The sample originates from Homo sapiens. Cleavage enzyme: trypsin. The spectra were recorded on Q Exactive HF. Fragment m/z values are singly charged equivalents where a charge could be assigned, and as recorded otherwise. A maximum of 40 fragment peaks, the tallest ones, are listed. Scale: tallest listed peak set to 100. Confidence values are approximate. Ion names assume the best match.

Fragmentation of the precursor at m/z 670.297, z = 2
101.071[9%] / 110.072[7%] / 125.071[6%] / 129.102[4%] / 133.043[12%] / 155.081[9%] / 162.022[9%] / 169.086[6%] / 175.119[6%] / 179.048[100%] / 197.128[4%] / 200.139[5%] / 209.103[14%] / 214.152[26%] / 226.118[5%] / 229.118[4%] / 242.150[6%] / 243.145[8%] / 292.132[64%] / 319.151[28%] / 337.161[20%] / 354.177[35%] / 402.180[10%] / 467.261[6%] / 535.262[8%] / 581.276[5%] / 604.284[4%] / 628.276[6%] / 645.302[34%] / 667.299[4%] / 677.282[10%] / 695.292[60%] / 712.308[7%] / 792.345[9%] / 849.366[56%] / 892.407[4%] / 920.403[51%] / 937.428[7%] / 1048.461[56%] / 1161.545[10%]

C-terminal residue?
The residue is cysteine (C).

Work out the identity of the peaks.
m/z 179.048: y1 +C[+57.0215]
m/z 292.132: y2 +L
m/z 645.302: y6
m/z 209.103: b2 +HA
m/z 337.161: b3 +Q
m/z 535.262: b5 +PT
m/z 695.292: b6 +C[+57.0215]
m/z 792.345: b7 +P
m/z 849.366: b8 +G
m/z 920.403: b9 +A
m/z 1048.461: b10 +Q
m/z 1161.545: b11 +L
m/z 581.276: b11++
m/z 402.180: y3-H2O
m/z 628.276: y6-NH3
m/z 319.151: b3-H2O
m/z 677.282: b6-H2O
m/z 667.299: a6
m/z 892.407: a9
m/z 155.081: int(PG)
m/z 226.118: int(QP)
m/z 242.150: int(QL)
m/z 354.177: int(PGAQ)
m/z 467.261: int(PGAQL)
m/z 101.071: imm. Q
m/z 110.072: imm. H
m/z 133.043: imm. C(cam)

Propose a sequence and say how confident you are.
HAQPTC[+57.0215]PGAQLC[+57.0215]
Confidence: firm

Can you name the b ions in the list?
b2, b3, b5, b6, b7, b8, b9, b10 and b11.

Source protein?
Fatty acid synthase (FASN, P49327), residues 1553 to 1564.

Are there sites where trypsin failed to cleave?
It has none.

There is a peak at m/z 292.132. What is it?
The m/z 292.132 peak is y2, meaning the last 2 residues (LC), charge 1+.